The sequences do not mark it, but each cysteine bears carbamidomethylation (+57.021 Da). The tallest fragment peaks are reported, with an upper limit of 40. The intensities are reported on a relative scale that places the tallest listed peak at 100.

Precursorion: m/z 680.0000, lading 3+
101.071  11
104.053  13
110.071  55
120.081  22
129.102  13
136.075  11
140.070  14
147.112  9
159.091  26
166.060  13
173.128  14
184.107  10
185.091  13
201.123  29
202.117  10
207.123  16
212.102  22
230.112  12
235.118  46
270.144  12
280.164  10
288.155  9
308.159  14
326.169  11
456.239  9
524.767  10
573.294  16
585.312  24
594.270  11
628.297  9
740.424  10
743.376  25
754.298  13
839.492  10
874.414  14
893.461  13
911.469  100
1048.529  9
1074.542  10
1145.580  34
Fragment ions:
| m/z | ion |
|---|---|
| 101.071 | a1 |
| 104.053 | immonium M |
| 110.071 | immonium H |
| 120.081 | immonium F |
| 129.102 | y1-H2O |
| 147.112 | y1 |
| 173.128 | internal LS-CO |
| 201.123 | internal LS |
| 202.117 | a2 |
| 207.123 | internal PH-CO |
| 212.102 | b2-H2O |
| 230.112 | b2 |
| 235.118 | internal PH |
| 270.144 | internal LSS-H2O |
| 288.155 | internal LSS |
| 326.169 | b3-NH3 |
| 456.239 | y9^2 |
| 524.767 | y10^2 |
| 573.294 | y11^2 |
| 585.312 | y5 |
| 743.376 | y7 |
| 874.414 | b8-H2O |
| 893.461 | y9-H2O |
| 911.469 | y9 |
| 1048.529 | y10 |
| 1145.580 | y11 |
Proposed peptide: QTLSSIMMPHPASAPFGHK via the M+1 peak (confidence 90%)
Modified residues: none | Molecular formula: C90H141N25O25S2 | Theoretical neutral mass: 2035.9972 Da | Explained intensity: 76% | Protein match: Mediator of RNA polymerase II transcription subunit 17 (MED17, Q9NVC6) | Position in protein: 385-403 | Neutral mass: 2036.978 Da (M+1 peak) | Stretches of unproven order: Q1-T2, L3-M8, P11-A12, S13-A14, P15-H18

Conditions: Sample source (organism): Homo sapiens. Sample conditions: strain: HEK293; material: cells; extract: total proteome; method: SILAC labelling; fraction: 11. Cleavage enzyme: trypsin. The data were collected using HCD fragmentation.